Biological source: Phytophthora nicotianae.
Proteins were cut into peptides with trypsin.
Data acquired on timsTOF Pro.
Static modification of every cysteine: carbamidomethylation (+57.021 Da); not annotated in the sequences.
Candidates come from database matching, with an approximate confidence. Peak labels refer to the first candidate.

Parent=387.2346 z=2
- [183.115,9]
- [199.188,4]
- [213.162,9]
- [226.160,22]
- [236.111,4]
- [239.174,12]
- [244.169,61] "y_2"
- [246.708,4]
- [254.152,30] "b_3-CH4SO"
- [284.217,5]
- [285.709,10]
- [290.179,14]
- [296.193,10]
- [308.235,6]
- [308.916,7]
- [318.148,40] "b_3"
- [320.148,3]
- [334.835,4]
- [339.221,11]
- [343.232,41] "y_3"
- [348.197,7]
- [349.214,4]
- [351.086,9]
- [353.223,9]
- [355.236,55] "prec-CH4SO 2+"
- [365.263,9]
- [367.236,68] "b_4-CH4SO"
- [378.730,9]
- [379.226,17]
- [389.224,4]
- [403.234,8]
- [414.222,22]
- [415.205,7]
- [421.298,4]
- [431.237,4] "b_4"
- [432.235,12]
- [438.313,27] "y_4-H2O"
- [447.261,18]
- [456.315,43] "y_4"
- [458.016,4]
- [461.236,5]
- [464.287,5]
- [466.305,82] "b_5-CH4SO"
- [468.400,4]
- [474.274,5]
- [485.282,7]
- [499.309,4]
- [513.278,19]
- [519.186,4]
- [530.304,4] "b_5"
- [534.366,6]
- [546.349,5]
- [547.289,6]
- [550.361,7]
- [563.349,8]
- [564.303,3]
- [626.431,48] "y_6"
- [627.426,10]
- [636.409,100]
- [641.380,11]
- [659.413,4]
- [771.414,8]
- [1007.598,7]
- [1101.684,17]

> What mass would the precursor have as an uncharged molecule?
772.455 Da [(m/z − 1.00728) × 2].

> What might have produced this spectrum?
M(+15.99)GLIVPK (confidence 95%)

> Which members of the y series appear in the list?
y2, y3, y4 and y6.

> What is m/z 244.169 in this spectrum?
The ion y_2 accounts for m/z 244.169: the last 2 residues (PK), charge 1+.

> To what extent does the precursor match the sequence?
Theoretical m/z 387.2331; mass error +3.8 ppm.